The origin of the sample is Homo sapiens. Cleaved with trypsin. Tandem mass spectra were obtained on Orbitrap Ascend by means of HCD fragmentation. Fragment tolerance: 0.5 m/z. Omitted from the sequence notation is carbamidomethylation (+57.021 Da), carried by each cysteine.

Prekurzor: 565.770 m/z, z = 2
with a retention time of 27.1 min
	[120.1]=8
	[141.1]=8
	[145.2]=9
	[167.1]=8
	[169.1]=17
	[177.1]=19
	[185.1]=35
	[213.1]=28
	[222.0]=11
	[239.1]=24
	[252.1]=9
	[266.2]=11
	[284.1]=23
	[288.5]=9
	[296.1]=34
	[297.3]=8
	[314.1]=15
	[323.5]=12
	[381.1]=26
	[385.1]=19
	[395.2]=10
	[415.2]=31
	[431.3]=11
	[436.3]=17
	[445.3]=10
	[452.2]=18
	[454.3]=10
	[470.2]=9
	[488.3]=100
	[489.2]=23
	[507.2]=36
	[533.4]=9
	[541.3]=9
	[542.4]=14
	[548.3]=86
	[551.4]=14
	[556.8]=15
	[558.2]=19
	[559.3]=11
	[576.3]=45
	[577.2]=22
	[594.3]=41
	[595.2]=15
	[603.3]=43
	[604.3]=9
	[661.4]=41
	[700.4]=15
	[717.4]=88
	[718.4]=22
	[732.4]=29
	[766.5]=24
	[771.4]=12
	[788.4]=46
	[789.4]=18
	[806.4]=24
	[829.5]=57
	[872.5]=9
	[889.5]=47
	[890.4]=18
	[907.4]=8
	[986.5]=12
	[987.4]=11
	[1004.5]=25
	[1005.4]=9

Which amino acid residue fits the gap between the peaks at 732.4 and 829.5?
They sit 97.1 apart, and that matches proline (P) (residue mass 97.1).

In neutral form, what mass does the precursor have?
1129.525 Da, the result of (m/z minus 1.00728) times 2.

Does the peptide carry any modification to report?
Yes, the peptide carries a heavy SILAC label on R10.

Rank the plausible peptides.
EGDPAIYAER[Label:13C(6)15N(4)]
Probability correct: 99%
Lower-ranked matches: none close

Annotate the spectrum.
y4 = 548.3, y7 = 829.5, y5 = 661.4, y1 = 185.1, y7^2+ = 415.2, y6 = 732.4, b4-18 = 381.1, b3-18 = 284.1, y3 = 385.1, b5-18 = 452.2, b2-18 = 169.1, p-18^2+ = 556.8, y2 = 314.1, b5 = 470.2, y1-18 = 167.1

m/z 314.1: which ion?
The ion at m/z 314.1 is y2, corresponding to the last 2 residues (ER), charge 1+.